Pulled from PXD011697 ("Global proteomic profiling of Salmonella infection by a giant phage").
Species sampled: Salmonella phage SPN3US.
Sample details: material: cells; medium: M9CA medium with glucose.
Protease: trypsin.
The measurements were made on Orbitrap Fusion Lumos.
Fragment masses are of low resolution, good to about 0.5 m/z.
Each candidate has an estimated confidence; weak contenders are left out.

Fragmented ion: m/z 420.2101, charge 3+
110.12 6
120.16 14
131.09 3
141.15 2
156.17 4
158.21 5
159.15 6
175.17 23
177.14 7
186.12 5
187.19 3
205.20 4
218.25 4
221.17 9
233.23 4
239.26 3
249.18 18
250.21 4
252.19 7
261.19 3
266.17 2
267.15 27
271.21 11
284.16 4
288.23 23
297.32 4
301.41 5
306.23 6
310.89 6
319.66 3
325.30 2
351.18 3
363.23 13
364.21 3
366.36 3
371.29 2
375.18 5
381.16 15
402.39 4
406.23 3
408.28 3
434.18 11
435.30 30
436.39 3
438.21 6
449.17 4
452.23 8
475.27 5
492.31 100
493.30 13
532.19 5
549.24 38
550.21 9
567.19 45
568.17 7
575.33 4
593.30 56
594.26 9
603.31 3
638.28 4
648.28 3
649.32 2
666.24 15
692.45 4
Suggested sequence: EHNADVTGFIR [99%]
PTMs: none | Chemical formula: C54H83N17O18 | Monoisotopic mass: 1257.6102 Da | Mass error: -1.4 ppm | Intensity explained: 76% | Bonds covered: 9 of 10 | Precursor neutral mass: 1257.608 Da
Annotated peaks:
mz,ion
110.12,H immonium
120.16,F immonium
175.17,y1
249.18,b2-H2O
267.15,b2
271.21,y2-NH3
284.16,b5++
288.23,y2
363.23,b3-H2O
381.16,b3
434.18,b4-H2O
435.30,y3
436.39,y3 M+1
452.23,b4
475.27,y4-NH3
492.31,y4
493.30,y4 M+1
549.24,b5-H2O
550.21,b5-H2O M+1
567.19,b5
568.17,b5 M+1
593.30,y5
594.26,y5 M+1
666.24,b6
692.45,y6